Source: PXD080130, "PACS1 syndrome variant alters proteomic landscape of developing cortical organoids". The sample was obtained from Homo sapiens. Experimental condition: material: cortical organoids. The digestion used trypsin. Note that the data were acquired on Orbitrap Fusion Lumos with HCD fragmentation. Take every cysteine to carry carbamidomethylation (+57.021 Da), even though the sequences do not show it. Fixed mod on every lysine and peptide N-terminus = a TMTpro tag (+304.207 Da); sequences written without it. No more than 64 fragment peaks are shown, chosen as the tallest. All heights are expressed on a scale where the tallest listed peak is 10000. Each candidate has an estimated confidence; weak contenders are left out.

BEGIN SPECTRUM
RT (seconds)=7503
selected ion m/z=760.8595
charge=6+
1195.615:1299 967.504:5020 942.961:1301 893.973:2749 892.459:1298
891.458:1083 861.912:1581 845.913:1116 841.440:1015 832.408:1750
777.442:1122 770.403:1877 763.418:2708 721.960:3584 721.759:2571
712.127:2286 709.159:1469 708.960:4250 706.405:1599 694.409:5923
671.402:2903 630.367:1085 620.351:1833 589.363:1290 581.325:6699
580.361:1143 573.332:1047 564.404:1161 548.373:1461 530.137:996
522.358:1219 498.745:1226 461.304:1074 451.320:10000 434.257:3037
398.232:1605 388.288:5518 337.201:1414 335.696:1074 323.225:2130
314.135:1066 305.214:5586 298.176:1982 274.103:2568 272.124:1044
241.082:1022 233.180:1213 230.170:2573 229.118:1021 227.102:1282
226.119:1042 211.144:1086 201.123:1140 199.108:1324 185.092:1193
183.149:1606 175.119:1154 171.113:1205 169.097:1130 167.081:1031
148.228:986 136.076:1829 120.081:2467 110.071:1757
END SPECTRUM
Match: EFITGDVEPT[+79.9663]DAESEWHSENEEEEKLAGDM[+15.9949]K
Confidence: 0.40
Close rivals: EFITGDVEPTDAES[+79.9663]EWHSENEEEEKLAGDM[+15.9949]K 0.25; EFITGDVEPTDAESEWHS[+79.9663]ENEEEEKLAGDM[+15.9949]K 0.25
Protein: Nucleosome assembly protein 1-like 4 (NAP1L4, Q99733)
Protein positions: 108-138
Protein's organism: Homo sapiens
Fragment matches (top candidate): 110.071 [immonium H], 120.081 [immonium F], 272.124 [int GDV], 274.103 [int TGD], 305.214 [whole tag], 434.257 [b1], 451.320 [y1], 581.325 [b2], 694.409 [b3], 706.405 [y4-CH4SO], 770.403 [y4], 777.442 [b4-H2O], 841.440 [y5], 967.504 [b6], 1195.615 [b8]